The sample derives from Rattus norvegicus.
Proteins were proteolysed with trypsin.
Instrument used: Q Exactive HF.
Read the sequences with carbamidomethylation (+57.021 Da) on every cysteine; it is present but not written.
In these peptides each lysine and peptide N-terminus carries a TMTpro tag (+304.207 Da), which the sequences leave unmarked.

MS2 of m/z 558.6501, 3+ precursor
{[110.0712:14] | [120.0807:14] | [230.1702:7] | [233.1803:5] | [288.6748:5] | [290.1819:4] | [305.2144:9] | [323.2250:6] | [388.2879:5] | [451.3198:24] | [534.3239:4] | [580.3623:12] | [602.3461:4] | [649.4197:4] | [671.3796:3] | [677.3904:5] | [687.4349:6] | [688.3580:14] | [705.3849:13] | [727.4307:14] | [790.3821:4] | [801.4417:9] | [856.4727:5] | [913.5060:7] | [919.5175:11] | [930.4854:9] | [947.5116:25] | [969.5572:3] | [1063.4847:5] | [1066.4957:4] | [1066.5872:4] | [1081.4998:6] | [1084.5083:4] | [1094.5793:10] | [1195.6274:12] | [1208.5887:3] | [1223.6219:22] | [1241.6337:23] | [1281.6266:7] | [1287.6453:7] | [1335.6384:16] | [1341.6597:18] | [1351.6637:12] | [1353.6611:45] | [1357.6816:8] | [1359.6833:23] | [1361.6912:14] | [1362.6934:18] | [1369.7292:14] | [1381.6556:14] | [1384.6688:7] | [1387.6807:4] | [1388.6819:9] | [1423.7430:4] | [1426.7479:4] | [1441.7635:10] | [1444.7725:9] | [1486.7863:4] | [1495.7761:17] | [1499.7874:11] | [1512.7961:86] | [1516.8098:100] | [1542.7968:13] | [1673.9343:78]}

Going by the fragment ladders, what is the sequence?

The precursor ion (m/z 558.6501, charge 3+) has a neutral mass of 1672.928 Da.

y series, reading in from the C-terminus, initial value water plus a proton (19.018):
y1 451.3198: +432.3020 = K(+304.21)
y2 580.3623: +129.0425 = E
y3 727.4307: +147.0684 = F
y4 856.4727: +129.0420 = E
y5 969.5572: +113.0845 = L/I
How far from the last y ion to MH+? 704.38 = an unassigned stretch

b-ion ladder, read starting at the N-terminus, from a single proton (1.007):
b ion 705.3849: +704.3776 = an unassigned stretch
b ion 947.5116: +242.1267 = a gap that could be E + L/I
b ion 1094.5793: +147.0677 = F
b ion 1223.6219: +129.0426 = E
Mass difference, last b ion to MH+ minus H2O: 432.30 = K(+304.21)

These steps get as far as <704.3776>LEFEK, leaving the gaps open. L is written for L/I.

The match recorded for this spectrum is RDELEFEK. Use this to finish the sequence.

704.3776: (+304.21)-RDE, 704.378 by calculation
The peptide's calculated mass is 1672.928 Da.

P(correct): 0.99
Peak annotations:
- 451.3198: y1
- 580.3623: y2
- 727.4307: y3
- 856.4727: y4
- 969.5572: y5
- 288.6748: b2^2+
- 705.3849: b3
- 947.5116: b5
- 1094.5793: b6
- 1223.6219: b7
- 688.3580: b3-17
- 801.4417: b4-17
- 930.4854: b5-17
- 677.3904: a3
- 919.5175: a5
- 1066.5872: a6
- 1195.6274: a7
- 1673.9343: prec
- 120.0807: F immonium
- 305.2144: whole tag